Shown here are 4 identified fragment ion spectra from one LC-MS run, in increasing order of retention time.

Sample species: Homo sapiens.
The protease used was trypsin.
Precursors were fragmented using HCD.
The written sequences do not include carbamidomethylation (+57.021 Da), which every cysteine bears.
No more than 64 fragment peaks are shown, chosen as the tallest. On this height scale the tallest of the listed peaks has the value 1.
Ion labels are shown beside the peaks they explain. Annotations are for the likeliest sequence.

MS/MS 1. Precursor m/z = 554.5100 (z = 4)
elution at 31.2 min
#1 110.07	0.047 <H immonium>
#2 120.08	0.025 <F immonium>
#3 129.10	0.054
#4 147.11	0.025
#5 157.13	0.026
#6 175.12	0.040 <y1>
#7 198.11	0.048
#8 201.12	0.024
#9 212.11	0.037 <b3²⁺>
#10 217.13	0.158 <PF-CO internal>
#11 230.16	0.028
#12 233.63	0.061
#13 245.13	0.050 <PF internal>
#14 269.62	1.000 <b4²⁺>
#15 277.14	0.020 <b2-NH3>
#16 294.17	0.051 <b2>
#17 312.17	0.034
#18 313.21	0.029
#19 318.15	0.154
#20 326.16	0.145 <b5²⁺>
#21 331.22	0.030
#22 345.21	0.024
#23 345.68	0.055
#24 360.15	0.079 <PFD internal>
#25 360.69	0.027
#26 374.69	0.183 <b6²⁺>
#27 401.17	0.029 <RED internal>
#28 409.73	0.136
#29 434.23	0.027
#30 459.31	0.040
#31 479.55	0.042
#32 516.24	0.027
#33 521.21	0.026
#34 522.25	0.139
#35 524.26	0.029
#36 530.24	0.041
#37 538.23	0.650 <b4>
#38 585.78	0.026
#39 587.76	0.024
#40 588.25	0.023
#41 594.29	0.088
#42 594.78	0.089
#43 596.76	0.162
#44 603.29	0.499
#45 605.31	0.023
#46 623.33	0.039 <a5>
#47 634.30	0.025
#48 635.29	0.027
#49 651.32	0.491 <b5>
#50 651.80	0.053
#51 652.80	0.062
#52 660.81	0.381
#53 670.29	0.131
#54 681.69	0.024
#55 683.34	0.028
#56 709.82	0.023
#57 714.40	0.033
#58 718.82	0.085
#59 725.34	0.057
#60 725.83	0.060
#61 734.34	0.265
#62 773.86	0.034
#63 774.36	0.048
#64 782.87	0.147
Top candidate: HREDIPFDGTNDETERQR
Confidence in the match: 90%
Runners-up: none
Calculated mass: 2214.0050 Da | Precursor mass error: +2.7 ppm | Cleavages seen: 6 of 17 | Protein match: RWD domain-containing protein 2B (RWDD2B, P57060) | Residues the ladder does not order: H1-R2, F7-Q17

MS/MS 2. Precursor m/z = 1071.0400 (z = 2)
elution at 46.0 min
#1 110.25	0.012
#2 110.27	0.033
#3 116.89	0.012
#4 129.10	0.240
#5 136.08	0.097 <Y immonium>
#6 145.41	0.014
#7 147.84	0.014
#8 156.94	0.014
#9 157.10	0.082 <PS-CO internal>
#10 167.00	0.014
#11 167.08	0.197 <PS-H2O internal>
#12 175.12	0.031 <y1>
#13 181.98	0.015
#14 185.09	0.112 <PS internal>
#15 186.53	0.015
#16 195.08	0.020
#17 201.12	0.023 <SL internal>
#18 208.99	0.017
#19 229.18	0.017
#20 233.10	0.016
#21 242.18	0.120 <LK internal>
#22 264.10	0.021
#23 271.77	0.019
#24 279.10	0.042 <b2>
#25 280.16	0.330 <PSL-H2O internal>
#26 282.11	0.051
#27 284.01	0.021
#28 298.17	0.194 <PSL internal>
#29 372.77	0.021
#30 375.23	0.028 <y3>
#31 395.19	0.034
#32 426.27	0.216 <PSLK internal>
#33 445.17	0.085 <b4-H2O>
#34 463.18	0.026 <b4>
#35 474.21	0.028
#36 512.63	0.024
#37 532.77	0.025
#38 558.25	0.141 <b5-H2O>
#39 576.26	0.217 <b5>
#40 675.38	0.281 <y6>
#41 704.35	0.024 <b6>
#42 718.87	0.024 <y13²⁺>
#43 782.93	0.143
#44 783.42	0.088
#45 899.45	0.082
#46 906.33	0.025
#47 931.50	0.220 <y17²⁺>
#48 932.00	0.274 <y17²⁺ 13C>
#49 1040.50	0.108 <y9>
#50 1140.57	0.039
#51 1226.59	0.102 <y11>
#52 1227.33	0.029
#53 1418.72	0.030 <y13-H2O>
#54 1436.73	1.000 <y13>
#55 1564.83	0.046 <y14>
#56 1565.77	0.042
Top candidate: YDPSLKPLSVSYDQATSLR picked at isotope +1
Confidence in the match: 90%
Runners-up: none
Calculated mass: 2139.0848 Da | Cleavages seen: 9 of 18 | Protein match: Carbonic anhydrase 2 (CA2, P00918) | Residues the ladder does not order: Y1-D2, P3-S4, P7-L8, S9-V10, S11-D13, Q14-T16, S17-L18

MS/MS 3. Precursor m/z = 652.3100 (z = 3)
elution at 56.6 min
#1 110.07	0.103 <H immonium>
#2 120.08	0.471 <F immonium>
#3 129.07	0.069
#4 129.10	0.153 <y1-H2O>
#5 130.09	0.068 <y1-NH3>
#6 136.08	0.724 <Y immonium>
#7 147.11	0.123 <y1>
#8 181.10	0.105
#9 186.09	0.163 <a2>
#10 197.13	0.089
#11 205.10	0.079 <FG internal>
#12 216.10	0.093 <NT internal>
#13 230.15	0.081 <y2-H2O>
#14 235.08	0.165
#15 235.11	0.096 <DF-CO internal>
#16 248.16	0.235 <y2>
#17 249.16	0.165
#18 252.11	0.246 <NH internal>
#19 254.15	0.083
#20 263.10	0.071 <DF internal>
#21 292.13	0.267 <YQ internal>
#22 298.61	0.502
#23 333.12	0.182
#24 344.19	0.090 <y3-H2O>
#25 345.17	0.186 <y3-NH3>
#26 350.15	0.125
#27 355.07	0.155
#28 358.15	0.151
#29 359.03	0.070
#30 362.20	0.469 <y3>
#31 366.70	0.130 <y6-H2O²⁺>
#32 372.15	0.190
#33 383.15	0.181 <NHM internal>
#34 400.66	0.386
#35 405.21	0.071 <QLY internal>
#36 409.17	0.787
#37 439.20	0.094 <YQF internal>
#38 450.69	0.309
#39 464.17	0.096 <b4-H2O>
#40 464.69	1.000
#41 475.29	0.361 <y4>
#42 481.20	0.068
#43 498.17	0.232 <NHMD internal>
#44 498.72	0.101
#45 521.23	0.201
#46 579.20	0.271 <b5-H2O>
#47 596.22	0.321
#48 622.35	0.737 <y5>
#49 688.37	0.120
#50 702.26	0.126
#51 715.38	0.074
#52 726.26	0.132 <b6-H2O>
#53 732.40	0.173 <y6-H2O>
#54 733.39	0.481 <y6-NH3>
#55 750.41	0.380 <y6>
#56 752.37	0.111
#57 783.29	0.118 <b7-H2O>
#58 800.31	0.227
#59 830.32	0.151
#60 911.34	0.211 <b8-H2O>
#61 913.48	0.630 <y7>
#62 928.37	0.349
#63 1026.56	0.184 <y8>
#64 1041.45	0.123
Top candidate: (ac)-GNHMDFGQLYQFLNTK
Confidence in the match: 90%
Runners-up: none
Calculated mass: 1953.9043 Da | Precursor mass error: +2.0 ppm | Cleavages seen: 8 of 15 | Protein match: RWD domain-containing protein 2B (RWDD2B, P57060) | Residues the ladder does not order: G1-Q8

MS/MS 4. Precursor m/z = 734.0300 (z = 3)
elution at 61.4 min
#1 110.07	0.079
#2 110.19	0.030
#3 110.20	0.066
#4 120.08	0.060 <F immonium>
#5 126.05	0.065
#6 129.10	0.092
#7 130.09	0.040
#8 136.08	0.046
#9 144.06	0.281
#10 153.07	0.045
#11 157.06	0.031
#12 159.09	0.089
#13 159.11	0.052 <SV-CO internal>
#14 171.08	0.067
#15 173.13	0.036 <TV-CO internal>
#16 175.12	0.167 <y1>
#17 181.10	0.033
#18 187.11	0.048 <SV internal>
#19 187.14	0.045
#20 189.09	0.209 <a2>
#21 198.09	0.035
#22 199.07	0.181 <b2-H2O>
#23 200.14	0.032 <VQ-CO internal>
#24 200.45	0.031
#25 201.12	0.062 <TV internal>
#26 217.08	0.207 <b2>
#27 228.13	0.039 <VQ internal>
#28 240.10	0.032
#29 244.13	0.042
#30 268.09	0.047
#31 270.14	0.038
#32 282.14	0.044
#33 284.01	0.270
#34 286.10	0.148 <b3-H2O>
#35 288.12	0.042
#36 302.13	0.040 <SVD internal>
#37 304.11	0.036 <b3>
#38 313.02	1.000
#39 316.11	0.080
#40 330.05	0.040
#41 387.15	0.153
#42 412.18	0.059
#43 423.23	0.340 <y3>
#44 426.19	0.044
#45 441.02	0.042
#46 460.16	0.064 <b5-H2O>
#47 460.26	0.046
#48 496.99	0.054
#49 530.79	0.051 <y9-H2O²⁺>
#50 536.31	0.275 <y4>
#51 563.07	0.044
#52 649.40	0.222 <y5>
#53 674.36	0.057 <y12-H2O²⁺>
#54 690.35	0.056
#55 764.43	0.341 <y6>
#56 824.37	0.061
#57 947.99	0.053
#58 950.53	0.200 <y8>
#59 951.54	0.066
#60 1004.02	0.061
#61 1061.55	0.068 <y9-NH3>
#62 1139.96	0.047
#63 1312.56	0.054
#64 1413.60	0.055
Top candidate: DTSSSPTTGSTVQSVDLIFTR picked at isotope +1
Confidence in the match: 90%
Runners-up: none
Calculated mass: 2198.0703 Da | Cleavages seen: 8 of 20 | Protein match: RWD domain-containing protein 2B (RWDD2B, P57060) | Residues the ladder does not order: D1-T2, S4-Q13, S14-V15, F19-T20